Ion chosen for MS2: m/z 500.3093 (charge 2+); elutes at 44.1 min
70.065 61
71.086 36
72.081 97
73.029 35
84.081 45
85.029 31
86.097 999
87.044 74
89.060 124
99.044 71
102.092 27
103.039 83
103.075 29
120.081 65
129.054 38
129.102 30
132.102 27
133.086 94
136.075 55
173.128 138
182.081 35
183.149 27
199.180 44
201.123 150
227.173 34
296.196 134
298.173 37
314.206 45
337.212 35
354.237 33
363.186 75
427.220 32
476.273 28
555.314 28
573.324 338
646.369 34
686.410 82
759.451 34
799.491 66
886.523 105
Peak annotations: {"y3 +SEK": 363.186, "y4 +L": 476.273, "y5 +P": 573.324, "y6 +L": 686.410, "y7 +L": 799.491, "y8 +S": 886.523, "b2 +LS": 201.123, "b3 +L": 314.206, "y1-H2O": 129.102, "y5-H2O": 555.314, "b3-H2O": 296.196, "a2": 173.128, "int LL-CO": 199.180, "int LL": 227.173, "int PLS": 298.173, "int PLSE": 427.220, "imm P": 70.065, "imm K-NH3": 84.081, "imm L/I": 86.097}
Assignment: LSLLPLSEK
Probability: 0.99
PTMs: none
Molecular formula: C46H82N10O14
Mass error: +2.8 ppm
Intensity explained: 70%
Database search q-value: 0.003
Protein: Plectin (PLEC, Q15149)
Species: Homo sapiens
Neutral mass: 998.604 Da

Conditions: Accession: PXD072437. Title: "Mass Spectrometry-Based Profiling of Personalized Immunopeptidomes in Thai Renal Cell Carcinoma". Species: Homo sapiens. Sample conditions: material: kidney tumour tissue; clinical group: renal cell carcinoma; extract: HLA class I immunopeptides (W6/32 immunoprecipitation); fraction: 5. Note that the peptides were measured with no protease digestion. For these measurements the instrument was Q Exactive HF.